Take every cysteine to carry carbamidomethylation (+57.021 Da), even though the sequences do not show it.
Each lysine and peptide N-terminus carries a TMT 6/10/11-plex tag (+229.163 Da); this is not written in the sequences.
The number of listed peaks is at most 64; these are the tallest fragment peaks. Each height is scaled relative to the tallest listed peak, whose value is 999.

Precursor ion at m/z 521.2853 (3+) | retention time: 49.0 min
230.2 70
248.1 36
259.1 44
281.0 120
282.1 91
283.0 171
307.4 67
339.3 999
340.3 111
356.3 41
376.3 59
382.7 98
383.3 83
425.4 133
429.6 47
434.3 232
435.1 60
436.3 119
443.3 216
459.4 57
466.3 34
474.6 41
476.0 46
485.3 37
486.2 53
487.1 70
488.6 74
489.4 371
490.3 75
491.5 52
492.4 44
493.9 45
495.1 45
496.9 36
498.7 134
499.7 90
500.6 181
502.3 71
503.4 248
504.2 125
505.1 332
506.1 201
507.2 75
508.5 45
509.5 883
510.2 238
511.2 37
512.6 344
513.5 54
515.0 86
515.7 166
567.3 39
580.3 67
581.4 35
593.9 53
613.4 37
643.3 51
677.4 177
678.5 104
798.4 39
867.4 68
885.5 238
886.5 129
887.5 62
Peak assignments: {"339.3": "a1 or y4^2+", "356.3": "b5^2+", "376.3": "y1", "382.7": "y5^2+", "434.3": "b7-H2O^2+", "436.3": "b2-H2O", "443.3": "b7^2+", "489.4": "y8-H2O^2+", "498.7": "y8^2+", "505.1": "y2-H2O", "567.3": "b3", "580.3": "y3", "593.9": "b10^2+", "677.4": "y4", "798.4": "b6", "885.5": "b7", "886.5": "b7 isotope"}
Best candidate: HSLSGSSPGM(ox)K
Certainty: 95%
Theoretical neutral mass: 1560.8336 Da | Precursor error: +0.3 ppm | Matched intensity: 40% | Species: Homo sapiens | Measured neutral mass: 1560.834 Da | Order not fixed by the main ion series: H1-L3, S4-G5, G9-M10

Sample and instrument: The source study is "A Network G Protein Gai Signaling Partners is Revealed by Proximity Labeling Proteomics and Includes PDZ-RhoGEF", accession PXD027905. The origin of the sample is Homo sapiens. The peptides come from proteins digested with trypsin. Spectra from Orbitrap Fusion, fragmentation method CID. Fragment m/z values are accurate only to about 0.5.